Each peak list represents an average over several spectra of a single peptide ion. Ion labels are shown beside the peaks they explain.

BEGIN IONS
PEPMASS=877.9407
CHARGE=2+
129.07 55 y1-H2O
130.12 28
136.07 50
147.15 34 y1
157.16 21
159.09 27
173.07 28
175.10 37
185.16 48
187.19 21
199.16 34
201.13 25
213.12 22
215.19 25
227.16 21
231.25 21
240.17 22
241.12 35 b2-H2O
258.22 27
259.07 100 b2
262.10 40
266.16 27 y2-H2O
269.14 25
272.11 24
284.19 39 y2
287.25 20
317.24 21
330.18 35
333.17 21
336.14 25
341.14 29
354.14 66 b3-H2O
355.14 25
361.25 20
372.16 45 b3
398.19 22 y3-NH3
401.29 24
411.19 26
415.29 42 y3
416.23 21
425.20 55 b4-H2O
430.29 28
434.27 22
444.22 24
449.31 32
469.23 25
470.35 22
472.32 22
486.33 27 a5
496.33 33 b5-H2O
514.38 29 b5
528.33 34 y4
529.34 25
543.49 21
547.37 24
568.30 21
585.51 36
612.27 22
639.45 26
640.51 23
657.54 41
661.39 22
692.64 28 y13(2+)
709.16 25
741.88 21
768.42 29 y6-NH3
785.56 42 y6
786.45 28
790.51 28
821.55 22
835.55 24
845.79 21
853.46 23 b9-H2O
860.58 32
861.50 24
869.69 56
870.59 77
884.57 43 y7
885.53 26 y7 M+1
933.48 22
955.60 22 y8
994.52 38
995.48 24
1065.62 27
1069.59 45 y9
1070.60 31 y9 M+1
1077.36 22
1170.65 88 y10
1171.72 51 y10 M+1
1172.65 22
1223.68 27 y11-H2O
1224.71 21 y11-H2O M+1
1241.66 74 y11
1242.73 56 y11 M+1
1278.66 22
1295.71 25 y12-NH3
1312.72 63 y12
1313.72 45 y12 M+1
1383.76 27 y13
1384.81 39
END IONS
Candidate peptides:
  EELAAATNAVQELMHK, 0.99
Formula: C74H123N21O26S | Calculated mass: 1753.8669 Da | Matched intensity: 44% | Backbone bonds with an ion: 13 of 15

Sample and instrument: Species: Zea mays. MS2 fragmentation method: HCD. Low-resolution MS/MS; allow 0.5 m/z on fragment masses.